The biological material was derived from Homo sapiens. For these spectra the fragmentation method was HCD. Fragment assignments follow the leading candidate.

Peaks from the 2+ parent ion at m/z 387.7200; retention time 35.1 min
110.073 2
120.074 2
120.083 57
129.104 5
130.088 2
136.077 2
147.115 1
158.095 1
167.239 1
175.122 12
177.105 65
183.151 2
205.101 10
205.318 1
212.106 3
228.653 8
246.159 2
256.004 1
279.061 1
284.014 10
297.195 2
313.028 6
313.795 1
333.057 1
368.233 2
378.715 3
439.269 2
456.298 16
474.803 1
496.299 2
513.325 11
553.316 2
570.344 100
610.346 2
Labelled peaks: 120.083 (immonium F), 158.095 (y1-NH3), 175.122 (y1), 177.105 (a2), 205.101 (b2), 212.106 (int GGP), 228.653 (y4²⁺), 246.159 (y2), 378.715 (precursor-H2O²⁺), 439.269 (y4-NH3), 456.298 (y4), 496.299 (y5-NH3), 513.325 (y5), 553.316 (y6-NH3), 570.344 (y6)
Best candidate: GFGGPLAR
Confidence in the match: very likely
Mods: none
Chemical formula: C35H55N11O9
Calculated mass: 773.4184 Da
Mass error: +9.1 ppm
Matched intensity: 86%
Cleavages seen: 5 of 7
From protein: WD repeat-containing protein 18 (WDR18, Q9BV38)
Organism: Homo sapiens
Measured neutral mass: 773.425 Da
Stretches of unproven order: G1-F2, P5-L6